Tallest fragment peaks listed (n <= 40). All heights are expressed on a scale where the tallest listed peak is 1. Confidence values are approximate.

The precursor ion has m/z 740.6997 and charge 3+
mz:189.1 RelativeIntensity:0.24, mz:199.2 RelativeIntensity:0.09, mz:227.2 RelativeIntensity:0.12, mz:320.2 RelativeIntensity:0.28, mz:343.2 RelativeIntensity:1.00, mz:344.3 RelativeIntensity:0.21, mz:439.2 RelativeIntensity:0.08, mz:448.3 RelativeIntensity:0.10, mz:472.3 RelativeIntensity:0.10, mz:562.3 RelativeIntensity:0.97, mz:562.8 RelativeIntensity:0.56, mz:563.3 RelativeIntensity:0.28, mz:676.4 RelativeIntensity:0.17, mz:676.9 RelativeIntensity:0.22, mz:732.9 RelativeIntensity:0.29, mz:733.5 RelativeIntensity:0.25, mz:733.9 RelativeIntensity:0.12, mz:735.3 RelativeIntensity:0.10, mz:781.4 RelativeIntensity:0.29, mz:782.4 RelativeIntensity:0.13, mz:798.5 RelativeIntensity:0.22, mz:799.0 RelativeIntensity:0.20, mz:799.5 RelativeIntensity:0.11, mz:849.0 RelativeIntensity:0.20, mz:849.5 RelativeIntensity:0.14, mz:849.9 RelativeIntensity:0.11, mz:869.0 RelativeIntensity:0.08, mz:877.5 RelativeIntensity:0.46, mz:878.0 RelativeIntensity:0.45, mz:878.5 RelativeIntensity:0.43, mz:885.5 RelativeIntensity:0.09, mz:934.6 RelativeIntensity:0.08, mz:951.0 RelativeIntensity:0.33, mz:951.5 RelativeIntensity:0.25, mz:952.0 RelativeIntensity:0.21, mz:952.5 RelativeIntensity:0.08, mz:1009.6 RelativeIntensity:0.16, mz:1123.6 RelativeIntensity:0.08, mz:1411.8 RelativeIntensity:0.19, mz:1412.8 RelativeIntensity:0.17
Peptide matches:
#1 MGMFGTMIIDPAIRPMDPAR [0.90]
Formula: C96H158N26O26S4
Precursor error: +2.2 ppm
Explained intensity: 47%
Backbone bonds with an ion: 9 of 19
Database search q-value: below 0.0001
Organism: Nitrosopumilus maritimus
Neutral mass: 2219.077 Da
Explained peaks: 343.2 -> y3; 562.3 -> y10^2; 877.5 -> y16^2; 951.0 -> y17^2; 732.9 -> y13^2; 320.2 -> b3; 189.1 -> b2; 798.5 -> y14^2; 849.0 -> y15^2; 676.4 -> y12^2; 1009.6 -> y9-17; 439.2 -> a4; 1123.6 -> y10

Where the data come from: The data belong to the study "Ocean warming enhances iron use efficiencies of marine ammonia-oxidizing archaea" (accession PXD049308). Sampled organism(s): Nitrosopumilus maritimus SCM1. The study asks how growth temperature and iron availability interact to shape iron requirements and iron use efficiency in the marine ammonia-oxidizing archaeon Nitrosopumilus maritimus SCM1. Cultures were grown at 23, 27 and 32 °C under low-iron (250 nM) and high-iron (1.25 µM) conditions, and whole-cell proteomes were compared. The proteins had been digested by trypsin. Instrument for these spectra: Orbitrap Fusion. Expect fragment mass errors of up to 0.5 m/z.